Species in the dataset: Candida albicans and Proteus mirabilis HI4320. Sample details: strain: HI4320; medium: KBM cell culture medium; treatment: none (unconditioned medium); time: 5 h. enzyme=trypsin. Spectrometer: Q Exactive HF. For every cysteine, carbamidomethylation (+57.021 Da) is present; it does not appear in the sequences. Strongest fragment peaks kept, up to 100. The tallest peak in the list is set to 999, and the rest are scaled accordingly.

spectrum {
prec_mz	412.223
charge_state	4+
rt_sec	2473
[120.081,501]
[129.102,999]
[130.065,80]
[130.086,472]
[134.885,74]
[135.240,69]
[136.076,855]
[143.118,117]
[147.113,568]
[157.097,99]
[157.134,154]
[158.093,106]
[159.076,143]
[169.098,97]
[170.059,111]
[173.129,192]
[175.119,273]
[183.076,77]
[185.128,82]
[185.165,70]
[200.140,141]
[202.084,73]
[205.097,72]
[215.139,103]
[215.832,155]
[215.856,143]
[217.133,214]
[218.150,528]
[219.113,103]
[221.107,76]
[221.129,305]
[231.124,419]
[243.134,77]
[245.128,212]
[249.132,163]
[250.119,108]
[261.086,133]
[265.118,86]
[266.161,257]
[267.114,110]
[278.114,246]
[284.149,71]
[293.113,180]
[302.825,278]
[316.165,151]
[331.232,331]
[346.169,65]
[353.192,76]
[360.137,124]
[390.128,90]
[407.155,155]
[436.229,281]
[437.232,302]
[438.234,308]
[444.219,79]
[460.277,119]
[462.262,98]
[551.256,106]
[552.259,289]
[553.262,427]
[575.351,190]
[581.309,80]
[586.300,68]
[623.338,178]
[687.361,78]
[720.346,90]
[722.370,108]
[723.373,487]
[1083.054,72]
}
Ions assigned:
- 147.113: y1 +K
- 218.150: y2 +A
- 331.232: y3 +I
- 460.277: y4 +E
- 623.338: y5 +Y
- 266.161: b2 +KH
- 581.309: b5 +PFA
- 129.102: y1-H2O
- 130.086: y1-NH3
- 200.140: y2-H2O
- 720.346: y6-NH3
- 249.132: b2-NH3
- 316.165: int. PFA
- 407.155: int. NYE
- 120.081: immonium F
- 136.076: immonium Y
Matches:
- KHPFAQSLNYEIAK 99%
Mods: none
Molecular formula: C76H116N20O21
Calculated monoisotopic mass: 1644.8624 Da
Intensity explained: 41%
Protein's organism: Proteus mirabilis
Residues whose order the peaks leave open: K1-H2, P3-A5, Q6-N9